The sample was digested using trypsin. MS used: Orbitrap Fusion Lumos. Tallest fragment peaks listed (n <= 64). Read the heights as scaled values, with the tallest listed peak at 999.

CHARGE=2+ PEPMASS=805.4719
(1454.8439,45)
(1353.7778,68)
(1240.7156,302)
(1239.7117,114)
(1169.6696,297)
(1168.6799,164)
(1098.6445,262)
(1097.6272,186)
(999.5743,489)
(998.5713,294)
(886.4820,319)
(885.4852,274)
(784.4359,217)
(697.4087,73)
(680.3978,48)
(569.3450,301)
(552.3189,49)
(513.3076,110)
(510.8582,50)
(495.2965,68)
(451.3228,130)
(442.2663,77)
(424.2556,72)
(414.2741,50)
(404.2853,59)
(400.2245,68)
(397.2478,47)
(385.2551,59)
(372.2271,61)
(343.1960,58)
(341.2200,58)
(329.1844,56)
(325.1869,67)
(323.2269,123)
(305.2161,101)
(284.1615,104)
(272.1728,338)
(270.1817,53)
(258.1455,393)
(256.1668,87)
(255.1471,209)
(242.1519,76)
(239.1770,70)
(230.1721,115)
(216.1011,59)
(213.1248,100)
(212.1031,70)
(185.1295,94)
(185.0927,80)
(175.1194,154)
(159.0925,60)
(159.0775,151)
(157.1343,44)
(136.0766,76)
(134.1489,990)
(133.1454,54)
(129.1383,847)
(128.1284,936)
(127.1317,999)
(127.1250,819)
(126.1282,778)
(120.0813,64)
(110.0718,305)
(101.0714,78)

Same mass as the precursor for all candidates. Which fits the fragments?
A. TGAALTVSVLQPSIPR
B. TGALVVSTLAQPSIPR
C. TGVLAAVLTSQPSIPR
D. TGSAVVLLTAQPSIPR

The peptide is TGVLAAVLTSQPSIPR (C). Matching b and y ions: 6 for A, 9 for B, 15 for C and 6 for D.

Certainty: confident
Peak identities:
  101.0714 imm Q
  159.0775 b2
  175.1194 y1
  242.1519 internal-AAV
  255.1471 y2-NH3
  256.1668 internal-LAA
  258.1455 b3
  270.1817 internal-GVL
  272.1728 y2
  341.2200 internal-GVLA
  385.2551 y3
  414.2741 a5
  424.2556 b5-H2O
  442.2663 b5
  495.2965 b6-H2O
  513.3076 b6
  552.3189 y5-NH3
  569.3450 y5
  697.4087 y6
  784.4359 y7
  885.4852 y8
  998.5713 y9
  1097.6272 y10
  1168.6799 y11
  1239.7117 y12